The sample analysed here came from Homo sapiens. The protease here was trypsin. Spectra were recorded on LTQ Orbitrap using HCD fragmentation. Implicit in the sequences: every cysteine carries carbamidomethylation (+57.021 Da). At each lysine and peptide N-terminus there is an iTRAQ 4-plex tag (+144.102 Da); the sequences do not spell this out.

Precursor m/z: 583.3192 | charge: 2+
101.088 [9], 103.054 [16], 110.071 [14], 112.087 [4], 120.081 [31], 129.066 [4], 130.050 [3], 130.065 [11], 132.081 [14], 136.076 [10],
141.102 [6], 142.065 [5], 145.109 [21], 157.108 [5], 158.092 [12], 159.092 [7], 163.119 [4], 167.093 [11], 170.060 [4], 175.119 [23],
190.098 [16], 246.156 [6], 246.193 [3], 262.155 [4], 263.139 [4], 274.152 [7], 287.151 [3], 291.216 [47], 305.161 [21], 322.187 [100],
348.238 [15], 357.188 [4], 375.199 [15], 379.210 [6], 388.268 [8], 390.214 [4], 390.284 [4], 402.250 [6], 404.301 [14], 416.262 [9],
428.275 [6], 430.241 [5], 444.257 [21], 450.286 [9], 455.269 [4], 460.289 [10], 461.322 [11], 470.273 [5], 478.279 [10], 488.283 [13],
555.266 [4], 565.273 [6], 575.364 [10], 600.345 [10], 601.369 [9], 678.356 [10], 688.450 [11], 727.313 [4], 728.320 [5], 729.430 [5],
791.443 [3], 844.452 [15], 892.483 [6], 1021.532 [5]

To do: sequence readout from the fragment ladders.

Precursor record: m/z 583.3192 | charge 2+ | neutral mass 1164.624 Da.

y series, reading in from the C-terminus, initial value water plus a proton (19.018):
y1 175.119: +156.101 = R
y2 322.187: +147.068 = F
y4 565.273: +243.086 = possibly D + Q, or E + N, or G + W (order not shown)
y5 678.356: +113.083 = L/I
y6 791.443: +113.087 = L/I
y7 892.483: +101.040 = T
Subtract the last y ion from the whole peptide (MH+): 273.15 = E with the terminal +144.10

b series, read from the N-terminus, starting from a proton (1.007):
b1 274.152: +273.145 = E with the terminal +144.10
b2 375.199: +101.047 = T
b3 488.283: +113.084 = L/I
b4 601.369: +113.086 = L/I
b5 729.430: +128.061 = Q
b6 844.452: +115.022 = D
Step from the final b ion to the whole peptide (MH+ - H2O): 303.17 = possibly F + R (order not shown)

ETLLQDFR matches; calculated mass 1164.626 Da. Note that the steps do not separate L from I.

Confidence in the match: 0.99
Fragment annotation:
ion	m/z
Imm-R-NH3	112.09
Imm-F	120.08
tag ion	145.11
y1-H2O+	157.11
y1-NH3+	158.09
y1+	175.12
a1+	246.16
b1+	274.15
y2-NH3+	305.16
y2+	322.19
b2-H2O+	357.19
b2+	375.20
a3+	460.29
b3-H2O+	470.27
b3+	488.28
y4+	565.27
b4+	601.37
y5+	678.36
b5+	729.43
y6+	791.44
b6+	844.45
y7+	892.48